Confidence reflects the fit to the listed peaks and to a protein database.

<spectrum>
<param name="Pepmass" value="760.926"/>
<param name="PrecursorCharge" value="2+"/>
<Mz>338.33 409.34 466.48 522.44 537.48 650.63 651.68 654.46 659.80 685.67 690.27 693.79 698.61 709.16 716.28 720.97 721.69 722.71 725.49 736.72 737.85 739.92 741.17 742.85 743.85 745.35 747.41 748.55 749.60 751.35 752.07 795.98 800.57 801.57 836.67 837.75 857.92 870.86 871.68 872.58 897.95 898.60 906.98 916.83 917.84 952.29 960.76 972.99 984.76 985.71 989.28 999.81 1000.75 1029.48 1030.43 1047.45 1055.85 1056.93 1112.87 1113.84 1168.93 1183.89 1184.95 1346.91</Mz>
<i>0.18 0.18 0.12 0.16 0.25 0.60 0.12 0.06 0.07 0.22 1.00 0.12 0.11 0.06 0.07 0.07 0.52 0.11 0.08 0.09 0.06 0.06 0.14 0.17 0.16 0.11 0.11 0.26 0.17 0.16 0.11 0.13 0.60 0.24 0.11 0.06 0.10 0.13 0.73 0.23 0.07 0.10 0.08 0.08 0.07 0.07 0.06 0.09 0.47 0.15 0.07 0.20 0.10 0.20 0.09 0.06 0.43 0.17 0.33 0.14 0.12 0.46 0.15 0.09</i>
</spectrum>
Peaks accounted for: 338.33 is y2, 409.34 is y3, 522.44 is y4, 685.67 is y5, 800.57 is y6, 871.68 is y7, 984.76 is y8, 1055.85 is y9, 1168.93 is y10, 690.27 is y12++, 725.49 is y13++, 466.48 is b5, 537.48 is b6, 650.63 is b7, 721.69 is b8, 836.67 is b9, 999.81 is b10, 1112.87 is b11, 1183.89 is b12, 1346.91 is b13, 752.07 is parent-H2O++, 651.68 is b7 13C, 722.71 is b8 13C, 801.57 is y6 13C, 837.75 is b9 13C, 872.58 is y7 13C, 985.71 is y8 13C, 1000.75 is b10 13C, 1056.93 is y9 13C, 1113.84 is b11 13C, 1184.95 is b12 13C
Possible peptides:
- AAPLLALADYIAYR 99%
Mods: none; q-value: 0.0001; Neutral mass: 1519.837 Da; Order not fixed by the main ion series: P3-L4

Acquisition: Origin (species): Selaginella moellendorffii. Recorded for this sample: run type: fraction series; material: green tissue; extract: native protein extract, size exclusion chromatography; fraction: SEC fraction 26. Digestion enzyme: trypsin. Spectra from Orbitrap Fusion Lumos. Fragment tolerance: 0.5 m/z.